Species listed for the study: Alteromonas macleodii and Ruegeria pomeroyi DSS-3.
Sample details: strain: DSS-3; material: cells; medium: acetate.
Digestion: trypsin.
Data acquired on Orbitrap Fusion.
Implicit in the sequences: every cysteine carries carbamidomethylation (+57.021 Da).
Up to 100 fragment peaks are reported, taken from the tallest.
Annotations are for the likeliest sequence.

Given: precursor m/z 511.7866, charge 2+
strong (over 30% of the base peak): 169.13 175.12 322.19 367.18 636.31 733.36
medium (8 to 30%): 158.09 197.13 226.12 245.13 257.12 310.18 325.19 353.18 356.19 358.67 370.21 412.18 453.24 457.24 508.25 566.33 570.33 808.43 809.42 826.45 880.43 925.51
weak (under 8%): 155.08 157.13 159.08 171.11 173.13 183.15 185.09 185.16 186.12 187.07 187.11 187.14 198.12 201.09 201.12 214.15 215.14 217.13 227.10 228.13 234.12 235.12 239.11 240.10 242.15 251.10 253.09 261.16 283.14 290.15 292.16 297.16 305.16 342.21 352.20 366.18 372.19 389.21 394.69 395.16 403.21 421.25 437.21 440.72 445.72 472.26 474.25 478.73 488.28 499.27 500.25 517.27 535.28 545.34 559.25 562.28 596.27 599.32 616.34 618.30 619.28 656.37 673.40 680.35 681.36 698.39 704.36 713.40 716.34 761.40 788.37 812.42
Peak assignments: y2 (310.18), y3 (457.24), y4 (570.33), y5 (698.39), y6 (826.45), y7 (925.51), b2 (197.13), b3 (325.19), b4 (453.24), b5 (566.33), b6 (713.40), y2-H2O (292.16), y5-NH3 (681.36), y6-NH3 (809.42), a2 (169.13), internal VQQ (356.19), internal QQL (370.21), internal QQLF (517.27)
ID: PVQQLFYK, secure, 99%
Formula: C50H75N11O12 | Monoisotopic mass: 1021.5597 Da | Share of listed intensity explained: 30% | Protein match: SapC protein, putative (SPO2717, Q5LPX9) | Species: Ruegeria pomeroyi | Precursor neutral mass: 1021.559 Da | Residues whose order the peaks leave open: Y7-K8
Likely interfering peptide: AAFPQADFR [z=2] - y1 (175.12), b3 (290.15), y2 (322.19), y3 (437.21), y4 (508.25), y5 (636.31), y6 (733.36), y7 (880.43)